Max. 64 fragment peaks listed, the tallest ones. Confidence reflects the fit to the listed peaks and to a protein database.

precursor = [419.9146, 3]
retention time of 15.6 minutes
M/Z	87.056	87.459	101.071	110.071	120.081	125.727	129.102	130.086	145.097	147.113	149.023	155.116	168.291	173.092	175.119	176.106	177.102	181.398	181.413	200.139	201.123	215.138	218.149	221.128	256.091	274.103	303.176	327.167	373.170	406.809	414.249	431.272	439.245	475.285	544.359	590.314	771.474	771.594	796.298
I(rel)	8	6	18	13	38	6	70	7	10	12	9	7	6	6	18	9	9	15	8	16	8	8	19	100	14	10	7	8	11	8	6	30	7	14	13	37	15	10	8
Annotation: {"imm. N": 87.056, "imm. Q": 101.071, "y1": 175.119, "b2": 200.139, "y2": 303.176, "y3-NH3": 414.249, "y3": 431.272, "y4": 544.359, "y6": 771.474}
Ranked matches:
1) KATADNLIKQR [confident, 99%]
PTMs: none; Elemental formula: C53H96N18O17; Theoretical neutral mass: 1256.7201 Da; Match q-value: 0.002; Source protein: Enoyl-CoA delta isomerase 1, mitochondrial (Eci1, P42125); Residues: 247-257; Protein's organism: Mus musculus; Residues the ladder does not order: K1-A2, T3-D5, N6-L7

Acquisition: Species: Mus musculus. Proteolysis: trypsin. Mass spectrometer: Q Exactive.